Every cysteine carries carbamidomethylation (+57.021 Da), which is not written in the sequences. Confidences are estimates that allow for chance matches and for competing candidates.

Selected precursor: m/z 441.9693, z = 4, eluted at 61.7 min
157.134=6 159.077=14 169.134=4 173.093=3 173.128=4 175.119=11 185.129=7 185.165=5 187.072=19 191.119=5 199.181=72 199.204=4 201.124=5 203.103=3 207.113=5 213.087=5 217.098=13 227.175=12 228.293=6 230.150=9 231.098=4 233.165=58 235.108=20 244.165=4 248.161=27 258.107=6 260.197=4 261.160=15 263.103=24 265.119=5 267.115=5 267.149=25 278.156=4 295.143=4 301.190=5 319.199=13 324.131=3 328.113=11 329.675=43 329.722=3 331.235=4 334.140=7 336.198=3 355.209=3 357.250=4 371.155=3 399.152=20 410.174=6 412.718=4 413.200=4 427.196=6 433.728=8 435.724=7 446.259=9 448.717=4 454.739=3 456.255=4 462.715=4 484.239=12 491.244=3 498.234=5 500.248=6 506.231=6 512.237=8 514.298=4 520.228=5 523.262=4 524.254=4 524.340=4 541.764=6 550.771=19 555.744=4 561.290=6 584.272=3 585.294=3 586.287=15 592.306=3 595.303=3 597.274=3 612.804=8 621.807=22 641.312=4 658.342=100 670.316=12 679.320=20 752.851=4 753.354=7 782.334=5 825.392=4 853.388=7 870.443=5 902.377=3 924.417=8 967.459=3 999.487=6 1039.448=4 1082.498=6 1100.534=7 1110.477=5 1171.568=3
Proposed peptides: {"LFFDAATEEREHATK": 0.99}
Modifications: none
Monoisotopic mass: 1763.8479 Da
Mass error: +0.1 ppm
Bond coverage: 11 of 14
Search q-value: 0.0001
Precursor neutral mass: 1763.848 Da
Assignments: 233.165 [a2]; 248.161 [y2]; 621.807 [y11 2+]; 679.320 [y12 2+]; 550.771 [y9 2+]; 586.287 [y10 2+]; 261.160 [b2]; 319.199 [y3]; 670.316 [y12-H2O 2+]; 230.150 [y2-H2O]; 612.804 [y11-H2O 2+]; 334.140 [internal FDA]; 435.724 [y7 2+]; 753.354 [y13 2+ iso1]; 1100.534 [y9]; 258.107 [internal DAA]; 541.764 [y9-H2O 2+]; 999.487 [y8]; 410.174 [internal FFD]; 500.248 [y8 2+]; 870.443 [y7]; 301.190 [y3-H2O]; 752.851 [y13 2+]; 456.255 [y4]; 523.262 [b4]; 585.294 [y5]; 1171.568 [y10]; 491.244 [y8-H2O 2+]

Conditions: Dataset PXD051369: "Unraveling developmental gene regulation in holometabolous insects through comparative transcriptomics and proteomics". Sample source (organism): Bombyx mori. The sample: material: whole animal; time: egg, freshly laid (white); stage: egg. The protein sample was treated with trypsin for digestion. MS instrument: Orbitrap Exploris 480 | fragmentation: HCD.